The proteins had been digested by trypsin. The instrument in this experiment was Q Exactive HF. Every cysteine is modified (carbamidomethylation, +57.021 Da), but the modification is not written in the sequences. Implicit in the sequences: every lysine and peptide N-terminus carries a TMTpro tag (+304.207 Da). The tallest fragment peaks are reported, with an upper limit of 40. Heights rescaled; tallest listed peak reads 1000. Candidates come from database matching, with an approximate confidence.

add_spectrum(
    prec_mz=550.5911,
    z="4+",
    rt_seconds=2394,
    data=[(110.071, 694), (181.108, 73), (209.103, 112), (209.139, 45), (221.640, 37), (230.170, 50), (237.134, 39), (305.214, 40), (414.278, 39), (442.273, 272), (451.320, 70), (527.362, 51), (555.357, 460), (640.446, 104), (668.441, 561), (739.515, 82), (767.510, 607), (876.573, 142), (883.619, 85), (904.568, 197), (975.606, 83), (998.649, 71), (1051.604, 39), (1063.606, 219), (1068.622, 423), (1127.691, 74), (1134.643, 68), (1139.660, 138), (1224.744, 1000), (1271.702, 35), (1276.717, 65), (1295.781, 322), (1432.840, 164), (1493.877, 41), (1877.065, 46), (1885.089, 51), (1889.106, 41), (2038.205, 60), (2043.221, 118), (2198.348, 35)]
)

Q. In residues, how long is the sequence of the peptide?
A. Its length is 11 residues.

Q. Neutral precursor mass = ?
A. 2198.335 Da, the result of (m/z minus 1.00728) times 4.

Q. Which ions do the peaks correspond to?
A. 451.320: y1, 883.619: y2, 998.649: y3, 1127.691: y4, 1224.744: y5, 1295.781: y6, 1432.840: y7, 442.273: b1, 221.640: b1²⁺, 555.357: b2, 668.441: b3, 767.510: b4, 904.568: b5, 975.606: b6, 414.278: a1, 527.362: a2, 640.446: a3, 739.515: a4, 876.573: a5, 181.108: internal-HA-CO, 209.103: internal-HA, 209.139: internal-VH-CO, 237.134: internal-VH, 110.071: H immonium, 305.214: cleaved tag

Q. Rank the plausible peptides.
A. HLLVHAPEDKK - 99%